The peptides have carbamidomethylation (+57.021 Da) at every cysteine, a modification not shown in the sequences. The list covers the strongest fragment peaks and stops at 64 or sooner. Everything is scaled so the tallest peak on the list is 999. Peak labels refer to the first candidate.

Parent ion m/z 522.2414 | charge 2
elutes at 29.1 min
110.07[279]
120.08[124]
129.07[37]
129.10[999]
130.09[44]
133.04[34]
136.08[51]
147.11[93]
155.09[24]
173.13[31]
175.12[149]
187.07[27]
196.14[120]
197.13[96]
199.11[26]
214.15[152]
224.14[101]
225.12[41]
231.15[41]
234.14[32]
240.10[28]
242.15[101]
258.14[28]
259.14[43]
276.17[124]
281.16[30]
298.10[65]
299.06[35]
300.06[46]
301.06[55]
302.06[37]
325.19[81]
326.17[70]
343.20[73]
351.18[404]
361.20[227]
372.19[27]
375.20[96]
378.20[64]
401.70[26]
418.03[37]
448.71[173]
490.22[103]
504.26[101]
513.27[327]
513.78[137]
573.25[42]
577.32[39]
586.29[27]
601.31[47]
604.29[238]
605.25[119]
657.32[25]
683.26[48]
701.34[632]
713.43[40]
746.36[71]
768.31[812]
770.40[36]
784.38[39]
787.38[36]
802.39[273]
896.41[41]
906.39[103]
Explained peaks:
y6: 768.31
y7²⁺: 448.71
y1: 175.12
b2: 276.17
imm(F): 120.08
y5: 605.25
y4: 490.22
y3: 375.20
imm(Y): 136.08
b2-NH3: 259.14
y7: 896.41
Proposed peptide: FKYDDAER, confident
Order not shown by the fragments: A6-E7
Another precursor seems to contribute: QLTPPEGSSK, charge 2, m/z 522.27; its peaks: y1 147.11, y2 234.14, b2 242.15, b3 343.20, y4 378.20, y6 604.29, y7 701.34, y8 802.39

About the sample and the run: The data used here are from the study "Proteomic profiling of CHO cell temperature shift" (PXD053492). The sample analysed here came from Cricetulus griseus. Recorded for this sample: strain: CHO-K1 (monoclonal antibody producing); material: cells; medium: SFM-II; treatment: temperature shift to 31 °C. The proteins underwent trypsin digestion. Instrument: Orbitrap Eclipse; fragmentation: HCD.